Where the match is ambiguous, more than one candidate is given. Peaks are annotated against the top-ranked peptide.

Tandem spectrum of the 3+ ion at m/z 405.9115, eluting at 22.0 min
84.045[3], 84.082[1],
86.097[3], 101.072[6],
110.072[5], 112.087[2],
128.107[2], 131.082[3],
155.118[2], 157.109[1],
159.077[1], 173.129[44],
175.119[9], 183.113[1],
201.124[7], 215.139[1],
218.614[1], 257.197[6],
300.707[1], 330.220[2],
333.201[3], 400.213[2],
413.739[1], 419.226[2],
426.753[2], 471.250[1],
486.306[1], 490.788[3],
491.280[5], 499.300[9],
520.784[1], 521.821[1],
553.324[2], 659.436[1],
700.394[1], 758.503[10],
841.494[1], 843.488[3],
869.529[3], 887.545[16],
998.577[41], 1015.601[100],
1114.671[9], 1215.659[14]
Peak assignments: y1 (175.119), y5 (659.436), y5 2+ (330.220), y6 (758.503), y7 (887.545), y8 (1015.601), y9 (1114.671), b2 (201.124), y1-H2O (157.109), y7-H2O (869.529), y8-NH3 (998.577), y8-H2O 2+ (499.300), b2-H2O (183.113), a2 (173.129), immonium E-H2O (84.045), immonium K-NH3 (84.082), immonium Q (101.072), immonium R-NH3 (112.087)
Peptide matches:
* TVQEVTKVRR: 0.99
Mods: none
Bond coverage: 6 of 9
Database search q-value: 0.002
Species: Homo sapiens
Observed mass: 1214.713 Da
Stretches of unproven order: T6-R9

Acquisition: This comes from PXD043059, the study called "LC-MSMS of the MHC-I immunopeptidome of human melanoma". Organism of origin: Homo sapiens. Conditions of this sample: extract: MHC class I immunoprecipitated peptides. Which protease was used? None; the peptides were measured undigested. MS/MS acquired on orbitrap.